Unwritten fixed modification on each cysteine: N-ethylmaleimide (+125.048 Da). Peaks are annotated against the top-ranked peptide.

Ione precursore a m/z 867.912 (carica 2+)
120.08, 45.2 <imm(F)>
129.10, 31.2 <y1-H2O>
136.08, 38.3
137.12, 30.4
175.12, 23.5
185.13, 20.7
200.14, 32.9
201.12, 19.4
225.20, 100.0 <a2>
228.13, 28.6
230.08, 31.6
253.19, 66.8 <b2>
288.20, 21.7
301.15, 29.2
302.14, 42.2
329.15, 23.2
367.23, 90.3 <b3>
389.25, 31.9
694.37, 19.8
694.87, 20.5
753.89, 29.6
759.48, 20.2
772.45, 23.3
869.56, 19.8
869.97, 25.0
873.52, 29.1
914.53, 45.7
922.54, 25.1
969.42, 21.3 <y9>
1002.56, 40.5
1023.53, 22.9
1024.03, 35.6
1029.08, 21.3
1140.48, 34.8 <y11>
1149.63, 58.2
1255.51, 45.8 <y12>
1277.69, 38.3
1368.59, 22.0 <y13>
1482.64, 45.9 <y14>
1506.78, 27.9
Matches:
  (+26.02)-ILNLDGNSFGEEGSEK - 35%
Precursor neutral mass: 1733.809 Da

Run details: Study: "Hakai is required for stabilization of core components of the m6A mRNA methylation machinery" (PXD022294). Species of origin: Drosophila melanogaster. Recorded for this sample: strain: S2R+; material: cells; silac mix: Hakai knockdown (heavy) vs lacZ control knockdown (light), forward. Digestion: trypsin. The peptide ions were fragmented by HCD; the mass spectrometer was Q Exactive Plus.